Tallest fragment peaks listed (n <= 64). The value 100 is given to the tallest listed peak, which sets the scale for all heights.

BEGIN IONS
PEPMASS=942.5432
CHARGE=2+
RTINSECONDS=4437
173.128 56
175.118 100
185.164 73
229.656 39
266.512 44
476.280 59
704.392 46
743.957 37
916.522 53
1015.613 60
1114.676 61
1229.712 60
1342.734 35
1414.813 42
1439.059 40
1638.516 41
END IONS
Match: LVEQGKDVVVLLDSITR, probability 90%
Chemical formula: C83H146N22O27
Calculated mass: 1883.0728 Da
Share of listed intensity explained: 59%
Bonds covered: 7 of 16
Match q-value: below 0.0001
Species: Mycobacterium tuberculosis
Stretches of unproven order: L1-Q4, G5-K6, V9-L11, L12-D13, S14-T16
Annotated peaks: y1 (175.118); a2 (185.164); y4 (476.280); y6 (704.392); y9 (1015.613); y10 (1114.676); y11 (1229.712); y13 (1414.813)

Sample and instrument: Taxonomy: Mycobacterium tuberculosis. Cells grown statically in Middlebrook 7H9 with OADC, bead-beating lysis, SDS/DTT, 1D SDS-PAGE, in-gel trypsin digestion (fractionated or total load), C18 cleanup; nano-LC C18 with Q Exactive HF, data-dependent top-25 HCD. Recorded for this sample: material: cells; medium: Middlebrook 7H9 with OADC; extract: whole-cell lysate, in-gel trypsin digest. Digestion was done with trypsin.